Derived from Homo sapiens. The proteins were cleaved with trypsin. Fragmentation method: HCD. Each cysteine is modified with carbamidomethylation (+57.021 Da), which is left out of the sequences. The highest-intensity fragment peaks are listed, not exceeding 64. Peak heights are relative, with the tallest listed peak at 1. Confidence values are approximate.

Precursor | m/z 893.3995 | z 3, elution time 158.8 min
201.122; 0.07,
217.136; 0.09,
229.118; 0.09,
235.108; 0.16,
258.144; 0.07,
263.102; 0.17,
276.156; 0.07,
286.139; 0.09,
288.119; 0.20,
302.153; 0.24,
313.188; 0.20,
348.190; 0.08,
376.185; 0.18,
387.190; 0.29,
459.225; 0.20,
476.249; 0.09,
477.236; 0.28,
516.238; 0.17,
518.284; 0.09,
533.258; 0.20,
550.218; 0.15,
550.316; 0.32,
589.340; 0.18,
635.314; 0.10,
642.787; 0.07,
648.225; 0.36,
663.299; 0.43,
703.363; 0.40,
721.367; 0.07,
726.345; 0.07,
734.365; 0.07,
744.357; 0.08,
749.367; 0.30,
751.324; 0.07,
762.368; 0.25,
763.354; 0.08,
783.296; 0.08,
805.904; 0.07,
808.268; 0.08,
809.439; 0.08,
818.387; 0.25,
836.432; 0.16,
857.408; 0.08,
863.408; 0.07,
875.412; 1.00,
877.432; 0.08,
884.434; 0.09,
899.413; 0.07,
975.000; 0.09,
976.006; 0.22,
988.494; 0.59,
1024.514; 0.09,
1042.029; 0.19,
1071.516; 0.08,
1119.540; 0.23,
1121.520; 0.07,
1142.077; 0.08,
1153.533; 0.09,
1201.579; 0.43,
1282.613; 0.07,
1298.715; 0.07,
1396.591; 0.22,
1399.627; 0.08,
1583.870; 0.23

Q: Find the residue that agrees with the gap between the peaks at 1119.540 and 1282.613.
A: Measured gap 163.073 versus residue mass 163.063: a match to tyrosine (Y).

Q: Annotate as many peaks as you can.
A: y(2) at 276.156; y(4) at 533.258; y(6) at 703.363; y(7) at 818.387; y(8) at 875.412; y(9) at 988.494; y(10) at 1119.540; y(11) at 1282.613; b(3) at 313.188; b(4) at 476.249; b(5) at 589.340; b(6) at 749.367; b(12) at 1396.591; y(2)-H2O at 258.144; y(3)-H2O at 387.190; y(8)-H2O at 857.408; b(4)-NH3 at 459.225; a(6) at 721.367; int(PST) at 286.139; int(MLG) at 302.153; int(ALY) at 348.190

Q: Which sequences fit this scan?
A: QALYLCPSTCSDYMLGDGIQEEK
P(correct): 0.99
Not ruled out: none close

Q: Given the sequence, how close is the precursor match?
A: Calculation gives m/z 893.3976, hence an error of +2.1 ppm.

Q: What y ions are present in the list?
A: y2, y4, y6, y7, y8, y9, y10 and y11.